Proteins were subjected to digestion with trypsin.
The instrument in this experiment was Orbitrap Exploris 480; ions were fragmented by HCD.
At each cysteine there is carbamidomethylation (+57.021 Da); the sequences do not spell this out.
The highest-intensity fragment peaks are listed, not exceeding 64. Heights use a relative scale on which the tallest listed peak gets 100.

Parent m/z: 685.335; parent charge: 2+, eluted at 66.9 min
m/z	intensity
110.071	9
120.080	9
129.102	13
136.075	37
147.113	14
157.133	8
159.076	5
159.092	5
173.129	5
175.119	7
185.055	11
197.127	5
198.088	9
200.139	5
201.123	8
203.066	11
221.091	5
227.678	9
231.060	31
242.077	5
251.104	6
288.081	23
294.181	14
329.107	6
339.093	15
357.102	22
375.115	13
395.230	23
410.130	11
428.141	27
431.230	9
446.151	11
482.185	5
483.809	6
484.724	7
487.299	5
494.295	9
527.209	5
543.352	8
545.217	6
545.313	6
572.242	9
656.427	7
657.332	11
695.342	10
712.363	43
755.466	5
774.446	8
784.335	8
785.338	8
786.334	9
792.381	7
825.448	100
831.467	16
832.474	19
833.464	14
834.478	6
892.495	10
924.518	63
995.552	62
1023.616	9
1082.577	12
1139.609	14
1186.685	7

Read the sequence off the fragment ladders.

The precursor ion (m/z 685.335, charge 2+) has a neutral mass of 1368.655 Da.

y ladder from the C-terminus, baseline water + proton = 19.018:
y1 147.113: +128.095 = K
y2 294.181: +147.068 = F
y3 395.230: +101.049 = T
y4 494.295: +99.065 = V
y(n) 712.363: +218.068 = a mass that would fit A + M(+15.99), or M + S
y(n) 825.448: +113.085 = L/I
y(n) 924.518: +99.070 = V
y(n) 995.552: +71.034 = A
y(n) 1082.577: +87.025 = S
y(n) 1139.609: +57.032 = G
Remaining mass between the last y ion and MH+: 230.05 = tentatively D + D

Starting from a proton (1.007), the b series reads from the N-terminus:
b2 231.060: +230.053 = tentatively D + D
b3 288.081: +57.021 = G
b4 375.115: +87.034 = S
b5 446.151: +71.036 = A
b6 545.217: +99.066 = V

Partial sequence: (230.053 Da)GSAVL(218.068 Da)VTFK. L = Leu or Ile.

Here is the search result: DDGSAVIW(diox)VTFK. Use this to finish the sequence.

230.053 Da is DD, whose residues add up to 230.054.
218.068 Da is W(diox), whose residues add up to 218.069.
The whole peptide comes to 1368.656 Da, against 1368.655 measured.

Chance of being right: 90%
Identified fragments:
mz,ion
120.080,imm F
129.102,y1-H2O
147.113,y1
159.076,SA internal
159.092,imm W
173.129,VT-CO internal
201.123,VT internal
203.066,a2
231.060,b2
288.081,b3
294.181,y2
357.102,b4-H2O
375.115,b4
395.230,y3
428.141,b5-H2O
431.230,VIW(diox) internal
446.151,b5
494.295,y4
527.209,b6-H2O
545.217,b6
695.342,y5-NH3
712.363,y5
825.448,y6
924.518,y7
995.552,y8
1082.577,y9
1139.609,y10